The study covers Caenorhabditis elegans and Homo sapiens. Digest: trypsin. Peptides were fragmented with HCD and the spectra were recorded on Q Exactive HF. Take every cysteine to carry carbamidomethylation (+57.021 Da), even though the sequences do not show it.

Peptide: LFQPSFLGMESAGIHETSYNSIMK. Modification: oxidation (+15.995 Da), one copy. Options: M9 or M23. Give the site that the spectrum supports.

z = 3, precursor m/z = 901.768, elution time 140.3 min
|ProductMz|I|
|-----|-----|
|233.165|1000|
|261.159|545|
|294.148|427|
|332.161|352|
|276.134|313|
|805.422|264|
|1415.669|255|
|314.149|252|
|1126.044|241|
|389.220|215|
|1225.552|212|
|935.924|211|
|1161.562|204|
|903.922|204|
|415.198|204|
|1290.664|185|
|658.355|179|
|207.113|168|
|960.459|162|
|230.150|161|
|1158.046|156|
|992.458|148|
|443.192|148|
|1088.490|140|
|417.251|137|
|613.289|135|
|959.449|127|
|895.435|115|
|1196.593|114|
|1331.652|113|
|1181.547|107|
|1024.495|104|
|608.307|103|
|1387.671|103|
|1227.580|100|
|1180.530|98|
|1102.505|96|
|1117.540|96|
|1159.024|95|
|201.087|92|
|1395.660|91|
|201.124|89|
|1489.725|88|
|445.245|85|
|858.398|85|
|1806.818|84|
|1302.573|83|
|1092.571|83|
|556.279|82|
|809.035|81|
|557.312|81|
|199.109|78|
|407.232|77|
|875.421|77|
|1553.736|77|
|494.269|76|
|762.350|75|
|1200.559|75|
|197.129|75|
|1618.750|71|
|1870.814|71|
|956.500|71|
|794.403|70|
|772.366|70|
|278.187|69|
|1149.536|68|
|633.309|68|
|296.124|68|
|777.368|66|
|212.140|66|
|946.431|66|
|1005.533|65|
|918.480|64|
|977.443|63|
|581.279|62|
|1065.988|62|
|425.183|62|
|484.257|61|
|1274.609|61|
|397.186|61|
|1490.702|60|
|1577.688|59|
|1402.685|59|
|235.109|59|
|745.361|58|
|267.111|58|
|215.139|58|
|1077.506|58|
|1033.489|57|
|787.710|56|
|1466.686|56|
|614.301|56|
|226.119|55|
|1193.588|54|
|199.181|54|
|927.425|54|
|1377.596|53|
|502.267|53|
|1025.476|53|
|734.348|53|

The peptide is LFQPSFLGMESAGIHETSYNSIM[+15.9949]K; the site is M23. With the modification on M23 there is a fit to y2+ at 294.148, y9+ at 1088.490 and y10+ at 1225.552; with it on M9 there is not.

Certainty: secure
Annotated peaks:
230.150,y2-CH4SO+
233.165,a2+
261.159,b2+
294.148,y2+
314.149,PSF-H2O internal
332.161,PSF internal
389.220,b3+
407.232,y3+
445.245,PSFL internal
494.269,y4+
502.267,PSFLG internal
556.279,b5-NH3+
581.279,y10-CH4SO++
608.307,y5+
613.289,y10++
633.309,PSFLGM internal
772.366,y21+++
777.368,y14++
794.403,y7-CH4SO+
858.398,y7+
903.922,y17-CH4SO++
935.924,y17++
959.449,y8+
960.459,y18-CH4SO++
992.458,y18++
1024.495,y9-CH4SO+
1065.988,y19++
1088.490,y9+
1126.044,y21-CH4SO++
1149.536,y21-NH3++
1158.046,y21++
1225.552,y10+
1331.652,y12-CH4SO+
1395.660,y12+
1466.686,y13+
1489.725,y14-CH4SO+
1553.736,y14+
1870.814,y17+